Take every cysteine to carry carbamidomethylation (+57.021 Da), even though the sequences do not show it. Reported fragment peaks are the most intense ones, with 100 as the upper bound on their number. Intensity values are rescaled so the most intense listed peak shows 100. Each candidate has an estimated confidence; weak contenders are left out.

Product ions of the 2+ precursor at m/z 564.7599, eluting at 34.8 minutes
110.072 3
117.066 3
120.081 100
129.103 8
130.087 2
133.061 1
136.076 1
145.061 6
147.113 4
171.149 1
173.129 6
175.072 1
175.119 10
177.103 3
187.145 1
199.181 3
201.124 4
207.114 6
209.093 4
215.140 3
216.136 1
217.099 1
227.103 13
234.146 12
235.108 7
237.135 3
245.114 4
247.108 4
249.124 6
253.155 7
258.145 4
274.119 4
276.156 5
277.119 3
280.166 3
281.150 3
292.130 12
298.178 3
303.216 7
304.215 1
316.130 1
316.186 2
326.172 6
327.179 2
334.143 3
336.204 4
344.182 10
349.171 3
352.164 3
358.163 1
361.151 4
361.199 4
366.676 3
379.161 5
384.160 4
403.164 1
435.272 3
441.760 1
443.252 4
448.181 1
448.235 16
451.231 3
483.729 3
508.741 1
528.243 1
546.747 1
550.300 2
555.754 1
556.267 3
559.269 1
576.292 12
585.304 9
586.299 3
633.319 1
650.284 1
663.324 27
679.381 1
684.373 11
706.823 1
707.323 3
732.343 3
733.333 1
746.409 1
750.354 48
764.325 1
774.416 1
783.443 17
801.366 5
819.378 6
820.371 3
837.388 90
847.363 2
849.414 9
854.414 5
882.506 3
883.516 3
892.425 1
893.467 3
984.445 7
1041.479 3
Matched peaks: 120.081 imm. F, 837.388 y7, 750.354 y6, 663.324 y5, 448.235 y3, 576.292 y4, 292.130 b3, 175.119 y1, 235.108 internal FS, 207.114 internal FS-CO, 819.378 y7-H2O, 145.061 b2, 379.161 b4, 361.199 y2, 274.119 b3-H2O, 361.151 b4-H2O, 732.343 y6-H2O, 1041.479 y9, 366.676 y6-H2O 2+, 483.729 y8-H2O 2+, 117.066 a2, 175.072 internal SS, 559.269 y4-NH3, 217.099 internal FS-H2O, 448.181 b5-H2O, 555.754 prec-H2O 2+, 733.333 y6-NH3
Best match: SGFSSSQSWR
Confidence: high
Lower-ranked matches: none in contention
Mods: none
Chemical formula: C48H69N15O17
Mass error: +5.0 ppm
Share of listed intensity explained: 57%
Observed mass: 1127.505 Da
Residues whose order the peaks leave open: none

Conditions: The sample was prepared from Homo sapiens. Fragmentation was done with HCD.